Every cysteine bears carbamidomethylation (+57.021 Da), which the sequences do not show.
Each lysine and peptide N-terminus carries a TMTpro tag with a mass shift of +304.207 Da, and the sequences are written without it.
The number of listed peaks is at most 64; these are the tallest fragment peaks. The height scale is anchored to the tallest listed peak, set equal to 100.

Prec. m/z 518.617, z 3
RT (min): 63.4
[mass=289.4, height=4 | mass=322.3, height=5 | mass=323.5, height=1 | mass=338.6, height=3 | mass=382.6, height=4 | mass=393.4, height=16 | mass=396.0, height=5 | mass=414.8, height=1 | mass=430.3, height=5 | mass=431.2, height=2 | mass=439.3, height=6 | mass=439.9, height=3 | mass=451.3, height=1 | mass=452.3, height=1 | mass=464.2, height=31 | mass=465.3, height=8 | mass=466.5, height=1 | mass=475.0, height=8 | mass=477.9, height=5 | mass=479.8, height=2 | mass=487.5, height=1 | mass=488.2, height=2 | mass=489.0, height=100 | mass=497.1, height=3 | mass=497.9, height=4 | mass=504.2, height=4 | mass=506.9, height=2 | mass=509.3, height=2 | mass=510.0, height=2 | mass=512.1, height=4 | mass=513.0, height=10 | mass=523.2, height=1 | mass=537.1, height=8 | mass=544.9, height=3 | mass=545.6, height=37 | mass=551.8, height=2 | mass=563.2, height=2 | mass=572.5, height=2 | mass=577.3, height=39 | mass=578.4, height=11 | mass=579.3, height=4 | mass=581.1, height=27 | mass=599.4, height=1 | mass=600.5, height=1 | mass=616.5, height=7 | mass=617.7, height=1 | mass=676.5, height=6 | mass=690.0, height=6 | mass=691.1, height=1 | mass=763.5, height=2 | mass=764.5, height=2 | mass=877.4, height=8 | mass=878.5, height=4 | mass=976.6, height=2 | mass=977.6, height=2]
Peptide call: EELSNVLAAM(+15.99)R isolated at M+1
Certainty: strong
Could also be: RSQWIWAM(+15.99)R (very weak)
The evidence is split between these peptides.
Modified residues: oxidation on M10
Theoretical neutral mass: 1551.8251 Da
Bonds covered: 6 of 10
Ions assigned (first sequence):
- y2 +M(+15.99)R, 322.3
- y3 +A, 393.4
- y4 +A, 464.2
- y5 +L, 577.3
- y5²⁺, 289.4
- y7²⁺ +NV, 396.0
- b6, 976.6
- b6²⁺, 489.0
- b7²⁺ +L, 545.6
- b8²⁺ +A, 581.1
- b9²⁺ +A, 616.5
- b10²⁺ +M(+15.99), 690.0
- y8 or b5, 877.4
- y4 M+1, 465.3
- y5 M+1, 578.4
- b6 M+1, 977.6

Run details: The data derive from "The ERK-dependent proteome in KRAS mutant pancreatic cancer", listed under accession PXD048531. Organism: Homo sapiens. Sample details: material: cultured cells; health: pancreatic ductal adenocarcinoma (KRAS mutant); extract: total peptides (global proteome); multiplexed conditions: SCH772984 1 uM vs vehicle (DMSO), 1 h and 24 h; fraction: 8. Digestion protease: trypsin. Recorded with CID fragmentation (instrument: Orbitrap Fusion Lumos). Fragments were measured at unit resolution, so match them within 0.5 m/z.